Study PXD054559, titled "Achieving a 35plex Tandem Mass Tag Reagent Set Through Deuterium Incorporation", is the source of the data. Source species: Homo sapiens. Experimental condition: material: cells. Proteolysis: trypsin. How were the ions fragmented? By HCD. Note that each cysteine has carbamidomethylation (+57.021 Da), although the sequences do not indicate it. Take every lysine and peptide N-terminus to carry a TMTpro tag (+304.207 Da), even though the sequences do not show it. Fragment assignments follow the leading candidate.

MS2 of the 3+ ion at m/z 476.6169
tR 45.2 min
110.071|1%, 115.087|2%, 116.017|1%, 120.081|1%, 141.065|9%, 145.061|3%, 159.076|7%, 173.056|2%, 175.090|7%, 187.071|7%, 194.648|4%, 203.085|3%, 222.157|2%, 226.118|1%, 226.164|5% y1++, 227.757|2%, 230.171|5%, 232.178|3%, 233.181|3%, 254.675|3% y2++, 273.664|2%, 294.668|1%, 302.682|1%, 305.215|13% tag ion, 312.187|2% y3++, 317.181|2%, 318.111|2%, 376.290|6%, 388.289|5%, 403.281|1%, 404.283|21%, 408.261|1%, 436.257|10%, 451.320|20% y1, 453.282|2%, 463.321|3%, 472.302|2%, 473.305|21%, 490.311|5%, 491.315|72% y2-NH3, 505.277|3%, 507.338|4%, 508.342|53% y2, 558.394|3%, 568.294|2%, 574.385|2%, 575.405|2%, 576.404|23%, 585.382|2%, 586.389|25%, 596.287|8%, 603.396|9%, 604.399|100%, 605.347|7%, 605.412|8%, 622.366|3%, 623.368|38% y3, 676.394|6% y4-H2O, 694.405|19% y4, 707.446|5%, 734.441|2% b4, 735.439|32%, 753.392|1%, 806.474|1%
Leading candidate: INTTADGK
Assignment confidence: fair, 80%
Not ruled out: something unlisted, speculative, 20%